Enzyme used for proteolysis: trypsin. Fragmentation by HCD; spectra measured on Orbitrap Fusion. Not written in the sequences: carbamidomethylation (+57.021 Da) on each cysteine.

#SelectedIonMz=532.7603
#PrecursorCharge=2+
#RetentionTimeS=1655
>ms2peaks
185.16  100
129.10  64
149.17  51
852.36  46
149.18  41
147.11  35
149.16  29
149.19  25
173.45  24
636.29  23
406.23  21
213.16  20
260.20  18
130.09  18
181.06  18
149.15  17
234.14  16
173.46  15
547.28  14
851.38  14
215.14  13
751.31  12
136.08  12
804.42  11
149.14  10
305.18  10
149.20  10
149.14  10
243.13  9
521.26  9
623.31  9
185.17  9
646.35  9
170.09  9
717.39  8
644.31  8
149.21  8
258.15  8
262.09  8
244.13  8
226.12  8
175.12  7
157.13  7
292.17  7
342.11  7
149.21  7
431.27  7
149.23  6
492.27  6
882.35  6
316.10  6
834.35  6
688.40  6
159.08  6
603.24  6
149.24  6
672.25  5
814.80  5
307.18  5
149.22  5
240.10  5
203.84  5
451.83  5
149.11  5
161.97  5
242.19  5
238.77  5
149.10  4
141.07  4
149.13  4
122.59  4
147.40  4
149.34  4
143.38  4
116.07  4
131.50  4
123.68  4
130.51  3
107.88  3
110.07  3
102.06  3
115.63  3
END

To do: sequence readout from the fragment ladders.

Since the precursor at m/z 532.7603 has charge 2+, its neutral mass is 1063.506 Da.

From the C-terminus, the y series, with water plus one proton (19.018) as its origin:
y1 147.11: +128.09 = K
y2 234.14: +87.03 = S
y3 305.18: +71.04 = A
y4 406.23: +101.05 = T
y5 521.26: +115.03 = D
y6 636.29: +115.03 = perhaps D
y7 751.31: +115.02 = D
y8 852.36: +101.05 = T
Delta (MH+ - last y): 212.15 = a gap that could be L/I + V

Combined: <gap 212.15>TD<gap 115.03>DTASK. These steps give only the mass of each gap.

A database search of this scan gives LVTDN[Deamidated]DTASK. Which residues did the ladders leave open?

212.15: LV, 212.152 by calculation
115.03: N[Deamidated], 115.027 by calculation
Its calculated mass is 1063.503 Da, and the precursor gives 1063.506.

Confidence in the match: high, 99%
Explained peaks: y1 at 147.11, y2 at 234.14, y3 at 305.18, y4 at 406.23, y5 at 521.26, y6 at 636.29, y7 at 751.31, y8 at 852.36, b2 at 213.16, y1-H2O at 129.10, y1-NH3 at 130.09, y8-H2O at 834.35, a2 at 185.16